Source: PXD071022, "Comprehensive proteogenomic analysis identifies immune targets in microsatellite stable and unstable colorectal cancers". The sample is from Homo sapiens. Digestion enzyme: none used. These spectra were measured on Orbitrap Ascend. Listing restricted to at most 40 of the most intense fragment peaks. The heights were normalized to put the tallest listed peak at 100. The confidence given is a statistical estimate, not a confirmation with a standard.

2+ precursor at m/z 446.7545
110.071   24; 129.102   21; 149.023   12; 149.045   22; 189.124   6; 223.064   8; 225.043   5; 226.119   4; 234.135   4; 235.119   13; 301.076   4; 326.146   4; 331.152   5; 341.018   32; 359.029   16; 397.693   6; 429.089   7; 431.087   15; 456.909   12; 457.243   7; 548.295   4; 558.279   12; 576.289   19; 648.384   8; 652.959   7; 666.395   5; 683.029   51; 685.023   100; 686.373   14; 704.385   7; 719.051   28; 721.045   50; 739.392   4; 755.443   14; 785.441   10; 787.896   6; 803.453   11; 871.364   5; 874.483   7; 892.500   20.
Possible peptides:
* HPNNLKVA, very high
Modified residues: none
Formula: C39H65N13O11
Calculated monoisotopic mass: 891.4926 Da
Mass error: +2.0 ppm
Explained intensity: 28%
Bond coverage: 5 of 7
Observed mass: 891.494 Da
Order taken from the database: N3-L5
Marked peaks:
* 110.07 = imm. H
* 189.12 = y2
* 235.12 = b2
* 326.15 = int PNN
* 331.15 = b3-H2O
* 548.30 = a5
* 558.28 = b5-H2O
* 576.29 = b5
* 666.40 = int PNNLKV
* 686.37 = b6-H2O
* 704.39 = b6
* 755.44 = y7
* 785.44 = b7-H2O
* 803.45 = b7
* 892.50 = precursor